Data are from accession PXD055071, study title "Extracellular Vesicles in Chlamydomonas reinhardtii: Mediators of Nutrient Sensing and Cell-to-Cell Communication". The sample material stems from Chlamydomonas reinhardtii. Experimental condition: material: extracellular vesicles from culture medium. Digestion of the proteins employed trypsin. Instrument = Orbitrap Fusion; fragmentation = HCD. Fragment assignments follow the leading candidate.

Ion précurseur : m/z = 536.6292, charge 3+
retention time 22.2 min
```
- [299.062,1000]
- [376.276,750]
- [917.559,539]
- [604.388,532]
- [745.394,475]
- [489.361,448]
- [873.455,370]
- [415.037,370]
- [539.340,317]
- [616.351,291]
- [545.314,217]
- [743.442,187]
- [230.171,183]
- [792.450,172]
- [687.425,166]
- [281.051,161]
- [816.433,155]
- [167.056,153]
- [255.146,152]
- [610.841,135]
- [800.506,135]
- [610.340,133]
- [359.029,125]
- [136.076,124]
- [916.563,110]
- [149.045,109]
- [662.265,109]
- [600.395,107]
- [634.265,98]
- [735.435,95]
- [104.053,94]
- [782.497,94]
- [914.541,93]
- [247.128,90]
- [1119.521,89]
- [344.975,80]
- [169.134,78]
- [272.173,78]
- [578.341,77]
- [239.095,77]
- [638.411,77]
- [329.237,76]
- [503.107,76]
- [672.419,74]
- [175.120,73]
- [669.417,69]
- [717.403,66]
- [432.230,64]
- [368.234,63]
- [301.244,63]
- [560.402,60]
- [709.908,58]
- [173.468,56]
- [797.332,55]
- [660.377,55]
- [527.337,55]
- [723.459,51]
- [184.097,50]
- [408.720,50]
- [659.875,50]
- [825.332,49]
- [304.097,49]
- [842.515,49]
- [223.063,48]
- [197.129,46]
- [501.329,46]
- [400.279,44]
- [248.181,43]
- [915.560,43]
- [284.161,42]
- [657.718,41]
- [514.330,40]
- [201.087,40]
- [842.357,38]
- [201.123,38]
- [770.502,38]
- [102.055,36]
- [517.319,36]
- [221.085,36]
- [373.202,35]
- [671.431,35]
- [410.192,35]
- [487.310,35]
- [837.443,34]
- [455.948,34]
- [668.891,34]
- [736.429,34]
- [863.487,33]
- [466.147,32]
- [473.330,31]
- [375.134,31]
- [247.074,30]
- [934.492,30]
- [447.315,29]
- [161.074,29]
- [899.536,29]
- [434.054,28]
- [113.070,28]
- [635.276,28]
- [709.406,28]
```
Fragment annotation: y1 376.28, y2 489.36, y3 604.39, y4 735.44, y5 792.45, y6 863.49, b2 432.23, b3 545.31, b4 616.35, b5 745.39, b6 816.43, b7 873.46, b9 1119.52, a3 517.32, a5 717.40, int GMD 304.10, int AGMD 375.13, E immonium 102.06, M immonium 104.05, tag ion 230.17
Peptide call: (tmt)-DSIAEAGMDIK(tmt) - 0.99
Modified residues: a TMT 6/10/11-plex tag on the N-terminus and a TMT 6/10/11-plex tag on K11
Elemental formula: C63[13C]8H120N14[15N]2O23S
Theoretical neutral mass: 1606.8642 Da
Precursor mass error: +1.0 ppm
Residues whose order the peaks leave open: D1-S2
Probably co-isolated: (tmt)-VATVSLPR/2 at m/z 536.34, with y1 175.12, y2 272.17, b2 400.28, b4 600.40, b5 687.43, y7 743.44, b6 800.51